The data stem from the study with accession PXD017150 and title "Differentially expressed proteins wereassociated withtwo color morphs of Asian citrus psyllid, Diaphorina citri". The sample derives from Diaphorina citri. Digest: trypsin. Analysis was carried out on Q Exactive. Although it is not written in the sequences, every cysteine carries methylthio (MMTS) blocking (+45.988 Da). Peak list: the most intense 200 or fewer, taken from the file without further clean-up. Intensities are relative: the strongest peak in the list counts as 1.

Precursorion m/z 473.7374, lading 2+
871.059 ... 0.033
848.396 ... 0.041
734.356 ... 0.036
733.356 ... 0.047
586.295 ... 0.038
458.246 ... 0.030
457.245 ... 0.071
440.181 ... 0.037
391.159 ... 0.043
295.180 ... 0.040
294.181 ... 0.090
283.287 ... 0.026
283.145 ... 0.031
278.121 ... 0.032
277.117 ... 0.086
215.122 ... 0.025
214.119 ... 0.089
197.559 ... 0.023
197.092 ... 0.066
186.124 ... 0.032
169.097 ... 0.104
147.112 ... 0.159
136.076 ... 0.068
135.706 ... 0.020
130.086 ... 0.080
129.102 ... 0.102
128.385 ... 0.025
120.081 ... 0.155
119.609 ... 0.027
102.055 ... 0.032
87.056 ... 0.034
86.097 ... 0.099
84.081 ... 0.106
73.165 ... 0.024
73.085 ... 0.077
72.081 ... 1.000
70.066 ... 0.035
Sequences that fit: {"VNFEYFK": "99%"}
Chemical formula: C47H63N9O12 | Calculated monoisotopic mass: 945.4596 Da | Error: +0.7 ppm | Matched intensity: 82% | Backbone bonds with an ion: 4 of 6 | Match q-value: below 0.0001 | From protein: Uncharacterized protein LOC113469268 (LOC113469268, A0A3Q0J7F0) | Position in protein: 526-532 | Order taken from the database: V1-N2, F3-E4
Peak assignments: y1 +K 147.112; y2 +F 294.181; y3 +Y 457.245; y5 +FE 733.356; b2 +VN 214.119; y1-H2O 129.102; y1-NH3 130.086; b2-NH3 197.092; a2 186.124; internal FE 277.117; internal NFE 391.159; internal FEY 440.181; V immonium 72.081; K-NH3 immonium 84.081; N immonium 87.056; E immonium 102.055; F immonium 120.081; Y immonium 136.076; V immonium iso1 73.085; b2 iso1 215.122; internal FE iso1 278.121; y3 iso1 458.246; y5 iso1 734.356